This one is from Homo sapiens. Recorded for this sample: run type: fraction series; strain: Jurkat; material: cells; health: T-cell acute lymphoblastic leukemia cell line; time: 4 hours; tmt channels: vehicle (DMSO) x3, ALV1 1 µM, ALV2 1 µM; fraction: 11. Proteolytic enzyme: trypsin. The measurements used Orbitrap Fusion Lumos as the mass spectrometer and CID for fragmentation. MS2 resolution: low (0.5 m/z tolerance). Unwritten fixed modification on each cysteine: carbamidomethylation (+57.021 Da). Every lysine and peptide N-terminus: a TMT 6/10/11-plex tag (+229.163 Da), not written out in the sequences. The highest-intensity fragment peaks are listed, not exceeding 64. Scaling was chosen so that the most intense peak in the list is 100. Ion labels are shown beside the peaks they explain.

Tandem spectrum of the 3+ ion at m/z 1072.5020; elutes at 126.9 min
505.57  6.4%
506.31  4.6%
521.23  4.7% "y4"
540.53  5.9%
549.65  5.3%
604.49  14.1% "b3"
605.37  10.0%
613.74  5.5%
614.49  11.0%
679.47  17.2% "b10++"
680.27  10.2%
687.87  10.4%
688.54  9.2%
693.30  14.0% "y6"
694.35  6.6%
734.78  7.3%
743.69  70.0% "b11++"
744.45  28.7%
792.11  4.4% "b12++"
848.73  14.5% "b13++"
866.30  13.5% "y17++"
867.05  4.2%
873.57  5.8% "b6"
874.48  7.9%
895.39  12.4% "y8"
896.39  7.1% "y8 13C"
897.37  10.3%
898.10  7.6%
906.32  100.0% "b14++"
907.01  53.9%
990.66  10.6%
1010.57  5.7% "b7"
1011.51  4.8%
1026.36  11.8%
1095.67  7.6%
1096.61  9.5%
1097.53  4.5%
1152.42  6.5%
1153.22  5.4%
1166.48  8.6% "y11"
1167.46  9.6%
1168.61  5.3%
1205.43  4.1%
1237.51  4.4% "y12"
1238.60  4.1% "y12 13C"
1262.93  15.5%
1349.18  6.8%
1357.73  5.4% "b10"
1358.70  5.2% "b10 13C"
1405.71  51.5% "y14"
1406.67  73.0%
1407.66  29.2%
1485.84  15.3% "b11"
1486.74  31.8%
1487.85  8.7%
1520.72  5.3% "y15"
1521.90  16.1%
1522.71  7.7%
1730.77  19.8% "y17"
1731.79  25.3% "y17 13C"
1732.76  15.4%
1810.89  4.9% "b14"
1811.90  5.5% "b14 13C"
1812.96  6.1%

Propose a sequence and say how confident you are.
FQVPTAHSEMQPLDPAAASISDGDCDAR (0.99)

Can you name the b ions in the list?
b3, b6, b7, b10, b11, b12, b13 and b14.

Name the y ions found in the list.
y4, y6, y8, y11, y12, y14, y15 and y17.

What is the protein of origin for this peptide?
Protein FAM219A (FAM219A, Q8IW50), residues 8 to 35.